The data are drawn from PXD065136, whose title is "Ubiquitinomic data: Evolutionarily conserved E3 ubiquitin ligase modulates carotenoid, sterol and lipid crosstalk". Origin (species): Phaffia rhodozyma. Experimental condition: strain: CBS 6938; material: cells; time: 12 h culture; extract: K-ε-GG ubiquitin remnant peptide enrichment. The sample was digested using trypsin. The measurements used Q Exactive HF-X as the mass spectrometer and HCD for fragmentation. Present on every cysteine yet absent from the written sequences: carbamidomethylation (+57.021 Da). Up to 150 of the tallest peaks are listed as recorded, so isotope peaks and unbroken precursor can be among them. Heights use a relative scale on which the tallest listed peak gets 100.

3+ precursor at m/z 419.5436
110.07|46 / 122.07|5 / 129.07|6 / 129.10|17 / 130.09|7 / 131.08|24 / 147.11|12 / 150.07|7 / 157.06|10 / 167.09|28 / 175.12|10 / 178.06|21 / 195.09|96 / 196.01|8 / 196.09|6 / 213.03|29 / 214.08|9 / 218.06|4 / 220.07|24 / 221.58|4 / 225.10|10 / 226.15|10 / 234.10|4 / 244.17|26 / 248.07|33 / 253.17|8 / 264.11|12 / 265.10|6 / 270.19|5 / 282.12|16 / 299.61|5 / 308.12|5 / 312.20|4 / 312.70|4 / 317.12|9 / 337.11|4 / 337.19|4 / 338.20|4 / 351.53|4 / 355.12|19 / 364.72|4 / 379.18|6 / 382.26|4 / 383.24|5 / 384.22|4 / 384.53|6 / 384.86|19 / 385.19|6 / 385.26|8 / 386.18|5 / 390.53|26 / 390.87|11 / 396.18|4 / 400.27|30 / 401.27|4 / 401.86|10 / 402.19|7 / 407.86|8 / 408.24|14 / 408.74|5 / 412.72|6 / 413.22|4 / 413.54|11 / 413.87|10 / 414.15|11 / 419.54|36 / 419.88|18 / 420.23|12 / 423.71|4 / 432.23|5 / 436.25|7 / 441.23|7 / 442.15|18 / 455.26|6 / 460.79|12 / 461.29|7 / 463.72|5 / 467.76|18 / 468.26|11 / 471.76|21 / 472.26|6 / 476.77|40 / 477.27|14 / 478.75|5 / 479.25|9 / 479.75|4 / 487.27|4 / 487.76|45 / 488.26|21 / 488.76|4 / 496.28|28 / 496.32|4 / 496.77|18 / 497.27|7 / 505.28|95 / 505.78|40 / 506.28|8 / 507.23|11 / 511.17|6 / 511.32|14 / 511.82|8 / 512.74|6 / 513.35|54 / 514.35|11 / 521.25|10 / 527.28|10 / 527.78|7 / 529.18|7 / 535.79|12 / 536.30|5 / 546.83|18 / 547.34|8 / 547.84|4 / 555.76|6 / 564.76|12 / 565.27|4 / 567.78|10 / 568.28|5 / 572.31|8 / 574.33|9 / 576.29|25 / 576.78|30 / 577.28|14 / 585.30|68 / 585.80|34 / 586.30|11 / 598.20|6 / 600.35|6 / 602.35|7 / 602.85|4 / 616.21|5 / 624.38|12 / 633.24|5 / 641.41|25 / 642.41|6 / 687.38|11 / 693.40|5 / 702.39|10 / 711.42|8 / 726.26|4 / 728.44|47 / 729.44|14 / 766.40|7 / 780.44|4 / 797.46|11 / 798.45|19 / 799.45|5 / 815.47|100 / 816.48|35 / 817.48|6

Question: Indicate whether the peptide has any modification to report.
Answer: No, none to report.

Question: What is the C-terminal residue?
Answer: Lysine, K.

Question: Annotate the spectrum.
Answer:
ion	m/z
y1 +K	147.11
y2 +P	244.17
y3 +R	400.27
y4 +L	513.35
y5 +Q	641.41
y6 +S	728.44
y6(2+)	364.72
y7 +S	815.47
y7(2+)	408.24
y8(2+) +H	476.77
y9(2+) +G	505.28
y9(3+)	337.19
y10(2+) +C	585.30
y10(3+)	390.53
b2 +SC	248.07
b4 +GH	442.15
b4(2+)	221.58
b5 +S	529.18
b5(2+)	265.10
b6 +S	616.21
b9(2+) +QLR	507.23
b10(2+) +P	555.76
y1-H2O	129.10
y1-NH3	130.09
y2-H2O	226.15
y3-H2O	382.26
y3-NH3	383.24
y4-NH3	496.32
y5-NH3	624.38
y5-NH3(2+)	312.70
y6-NH3	711.42
y7-H2O	797.46
y7-NH3	798.45
y8-H2O(2+)	467.76
y9-H2O(2+)	496.28
y10-H2O(2+)	576.29
y10-NH3(2+)	576.78
b5-H2O	511.17
b6-H2O	598.20
b6-H2O(2+)	299.61
b7-H2O	726.26
a2	220.07
a4	414.15
precursor-H2O(3+)	413.54
precursor(3+)	419.54
int. GH-CO	167.09
int. GH	195.09
int. CG	218.06
int. HS	225.10
int. GHS-H2O	264.11
int. LR	270.19
int. GHS	282.12
int. CGH	355.12
imm. H	110.07
int. GH isotope	196.09
y10(3+) isotope	390.87
y3 isotope	401.27
y7(2+) isotope	408.74
precursor-H2O(3+) isotope	413.87
precursor(3+) isotope	419.88
y8(2+) isotope	477.27
y9(2+) isotope	505.78
y9(2+) 2nd isotope	506.28
y4 isotope	514.35
y10-NH3(2+) isotope	577.28
y10(2+) isotope	585.80
y10(2+) 2nd isotope	586.30
y5 isotope	642.41
y6 isotope	729.44
y7-NH3 isotope	799.45
y7 isotope	816.48
y7 2nd isotope	817.48

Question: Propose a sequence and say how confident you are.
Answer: SCGHSSQLRPK
Match probability: 0.99